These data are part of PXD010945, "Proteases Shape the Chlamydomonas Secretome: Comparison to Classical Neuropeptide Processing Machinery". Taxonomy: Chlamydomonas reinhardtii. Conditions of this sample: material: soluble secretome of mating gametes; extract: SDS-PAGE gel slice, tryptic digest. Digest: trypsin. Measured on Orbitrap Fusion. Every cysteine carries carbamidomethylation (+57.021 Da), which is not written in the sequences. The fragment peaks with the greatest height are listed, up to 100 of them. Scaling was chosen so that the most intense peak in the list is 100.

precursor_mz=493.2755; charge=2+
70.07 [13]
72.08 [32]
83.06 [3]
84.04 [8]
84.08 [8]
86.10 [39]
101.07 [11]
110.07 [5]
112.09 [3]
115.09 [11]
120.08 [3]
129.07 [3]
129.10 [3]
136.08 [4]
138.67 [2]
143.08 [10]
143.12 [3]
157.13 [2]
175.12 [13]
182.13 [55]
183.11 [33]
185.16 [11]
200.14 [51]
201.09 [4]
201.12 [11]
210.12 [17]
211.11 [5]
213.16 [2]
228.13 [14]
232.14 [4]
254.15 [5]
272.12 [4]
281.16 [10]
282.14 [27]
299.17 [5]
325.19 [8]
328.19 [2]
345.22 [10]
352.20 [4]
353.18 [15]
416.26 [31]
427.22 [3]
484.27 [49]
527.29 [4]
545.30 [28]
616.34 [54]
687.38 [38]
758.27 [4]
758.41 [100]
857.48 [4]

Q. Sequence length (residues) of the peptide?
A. Its length is 10 residues.

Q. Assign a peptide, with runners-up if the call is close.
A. QVAAAEALGR (prob. 99%)

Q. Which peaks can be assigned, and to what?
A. 175.12 is y1 +R; 232.14 is y2 +G; 345.22 is y3 +L; 416.26 is y4 +A; 545.30 is y5 +E; 616.34 is y6 +A; 687.38 is y7 +A; 758.41 is y8 +A; 857.48 is y9 +V; 228.13 is b2 +QV; 299.17 is b3 +A; 328.19 is y3-NH3; 527.29 is y5-H2O; 210.12 is b2-H2O; 211.11 is b2-NH3; 281.16 is b3-H2O; 282.14 is b3-NH3; 352.20 is b4-H2O; 353.18 is b4-NH3; 101.07 is a1; 200.14 is a2; 484.27 is precursor-H2O²⁺; 115.09 is int(AA-CO); 143.08 is int(AA); 201.09 is int(AE); 272.12 is int(AAE); 72.08 is imm V; 84.04 is imm E-H2O; 86.10 is imm L/I; 112.09 is imm R-NH3